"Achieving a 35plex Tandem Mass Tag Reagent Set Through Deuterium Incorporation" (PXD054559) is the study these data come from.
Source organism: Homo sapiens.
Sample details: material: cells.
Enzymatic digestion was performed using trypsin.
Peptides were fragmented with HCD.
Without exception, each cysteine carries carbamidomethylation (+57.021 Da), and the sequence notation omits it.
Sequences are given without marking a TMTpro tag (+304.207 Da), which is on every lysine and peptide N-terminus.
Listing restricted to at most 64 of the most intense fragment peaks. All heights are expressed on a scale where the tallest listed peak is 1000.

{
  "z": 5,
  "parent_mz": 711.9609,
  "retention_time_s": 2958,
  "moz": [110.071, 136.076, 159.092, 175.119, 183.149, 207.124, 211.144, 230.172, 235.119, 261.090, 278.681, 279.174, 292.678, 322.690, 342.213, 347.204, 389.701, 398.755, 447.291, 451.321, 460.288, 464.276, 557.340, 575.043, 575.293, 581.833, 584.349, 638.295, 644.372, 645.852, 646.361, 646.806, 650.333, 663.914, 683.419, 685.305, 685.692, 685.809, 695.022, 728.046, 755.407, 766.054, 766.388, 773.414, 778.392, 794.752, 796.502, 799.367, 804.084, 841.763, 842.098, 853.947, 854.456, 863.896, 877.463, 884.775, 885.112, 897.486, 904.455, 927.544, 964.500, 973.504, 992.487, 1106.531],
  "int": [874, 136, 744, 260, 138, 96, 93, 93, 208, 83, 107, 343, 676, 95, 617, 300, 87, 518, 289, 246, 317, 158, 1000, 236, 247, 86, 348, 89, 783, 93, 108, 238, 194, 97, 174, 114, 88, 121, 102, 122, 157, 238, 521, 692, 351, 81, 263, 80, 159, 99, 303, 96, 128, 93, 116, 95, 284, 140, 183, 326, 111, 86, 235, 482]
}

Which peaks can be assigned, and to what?
175.119 = y1, 347.204 = y3, 460.288 = y4, 557.340 = y5, 279.174 = y5++, 644.372 = y6, 322.690 = y6++, 773.414 = y7, 904.455 = y8, 447.291 = b2, 584.349 = b3, 292.678 = b3++, 683.419 = b4, 342.213 = b4++, 796.502 = b5, 398.755 = b5++, 927.544 = b6, 464.276 = b6++, 645.852 = b9++, 853.947 = b13++, 766.054 = b18+++, 841.763 = b20+++, 884.775 = b21+++, 755.407 = y7-H2O, 183.149 = internal PL-CO, 207.124 = internal PH-CO, 211.144 = internal PL, 235.119 = internal PH, 261.090 = internal EM, 110.071 = immonium H, 766.388 = b18+++ 13C, 854.456 = b13++ 13C, 885.112 = b21+++ 13C

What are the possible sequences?
AAHVLMPHESTVEHTHVDINEMESPLATR - 0.99

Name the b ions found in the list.
b2, b3, b4, b5, b6, b9, b13, b18, b20 and b21.

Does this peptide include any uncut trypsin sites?
It has none.